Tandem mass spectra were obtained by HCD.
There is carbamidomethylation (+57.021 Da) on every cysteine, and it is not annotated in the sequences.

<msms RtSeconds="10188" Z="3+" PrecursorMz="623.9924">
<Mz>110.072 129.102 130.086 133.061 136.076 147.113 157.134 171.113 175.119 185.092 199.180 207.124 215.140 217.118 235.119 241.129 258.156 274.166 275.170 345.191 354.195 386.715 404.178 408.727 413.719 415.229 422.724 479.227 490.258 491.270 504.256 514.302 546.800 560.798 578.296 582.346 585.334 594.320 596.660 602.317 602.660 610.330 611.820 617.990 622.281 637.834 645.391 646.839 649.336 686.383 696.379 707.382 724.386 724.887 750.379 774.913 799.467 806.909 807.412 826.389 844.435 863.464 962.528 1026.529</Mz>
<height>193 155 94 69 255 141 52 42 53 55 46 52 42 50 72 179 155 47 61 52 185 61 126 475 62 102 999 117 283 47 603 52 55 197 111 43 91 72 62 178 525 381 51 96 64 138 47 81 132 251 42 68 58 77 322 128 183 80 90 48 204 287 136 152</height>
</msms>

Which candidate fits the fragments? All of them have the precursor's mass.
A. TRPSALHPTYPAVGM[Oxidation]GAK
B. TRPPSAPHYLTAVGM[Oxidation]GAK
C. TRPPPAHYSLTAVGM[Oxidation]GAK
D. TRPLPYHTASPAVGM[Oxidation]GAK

The answer is B, TRPPSAPHYLTAVGM[Oxidation]GAK. In terms of matched b and y ions, the counts are 10 for A, 20 for B, 14 for C and 10 for D.

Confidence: firm, 99%
Matched peaks:
imm H: 110.07
y1-H2O: 129.10
y1-NH3: 130.09
imm Y: 136.08
y1: 147.11
AV internal: 171.11
PS internal: 185.09
PH-CO internal: 207.12
LT internal: 215.14
PH internal: 235.12
b2-NH3: 241.13
b2: 258.16
y3: 275.17
b7-H2O^2: 345.19
b7^2: 354.20
b8-H2O^2: 413.72
y5-CH4SO: 415.23
b8^2: 422.72
y5: 479.23
b9^2: 504.26
b10^2: 560.80
y6: 578.30
y7-CH4SO: 585.33
b11-H2O^2: 602.32
precursor-CH4SO^3: 602.66
b6: 610.33
precursor-H2O^3: 617.99
b12-H2O^2: 637.83
b12^2: 646.84
y7: 649.34
y8-CH4SO: 686.38
b13^2: 696.38
b7: 707.38
b14^2: 724.89
y8: 750.38
y16-CH4SO^2: 774.91
y9-CH4SO: 799.47
y16^2: 806.91
y16^2 M+1: 807.41
b8: 844.44
y9: 863.46
y10-CH4SO: 962.53
y10: 1026.53